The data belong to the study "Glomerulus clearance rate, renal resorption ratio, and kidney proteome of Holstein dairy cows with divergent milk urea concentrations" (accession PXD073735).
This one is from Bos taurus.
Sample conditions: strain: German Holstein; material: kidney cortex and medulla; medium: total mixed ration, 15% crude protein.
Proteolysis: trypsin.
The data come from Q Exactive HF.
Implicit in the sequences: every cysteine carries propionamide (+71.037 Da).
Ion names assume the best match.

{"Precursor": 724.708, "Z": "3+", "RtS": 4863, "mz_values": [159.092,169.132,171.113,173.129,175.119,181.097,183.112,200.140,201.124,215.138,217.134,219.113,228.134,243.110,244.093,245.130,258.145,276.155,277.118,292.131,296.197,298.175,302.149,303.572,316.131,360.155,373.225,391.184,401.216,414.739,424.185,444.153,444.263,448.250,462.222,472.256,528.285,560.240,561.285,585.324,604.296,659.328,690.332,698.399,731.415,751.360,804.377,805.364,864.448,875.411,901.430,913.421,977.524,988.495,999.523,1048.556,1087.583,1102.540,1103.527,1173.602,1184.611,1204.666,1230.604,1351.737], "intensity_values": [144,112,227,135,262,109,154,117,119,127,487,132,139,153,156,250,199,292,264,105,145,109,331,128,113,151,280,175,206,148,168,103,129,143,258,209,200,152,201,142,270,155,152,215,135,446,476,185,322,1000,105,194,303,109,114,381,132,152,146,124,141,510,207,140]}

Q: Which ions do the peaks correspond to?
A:
y2 276.16
y3 391.18
y4 462.22
y5 561.29
y6 690.33
y7 804.38
y8 875.41
y9 988.50
y10 1102.54
y12 1230.60
b2 171.11
b7 698.40
b10 999.52
b12 1184.61
y2-H2O 258.15
int. GAN 243.11
int. PMS 316.13
int. PMSVL 528.29
int. PMSVLM 659.33

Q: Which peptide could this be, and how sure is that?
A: LGIPMSVLMGANIANEVADEK
Probability: 0.99

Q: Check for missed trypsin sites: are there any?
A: There are none.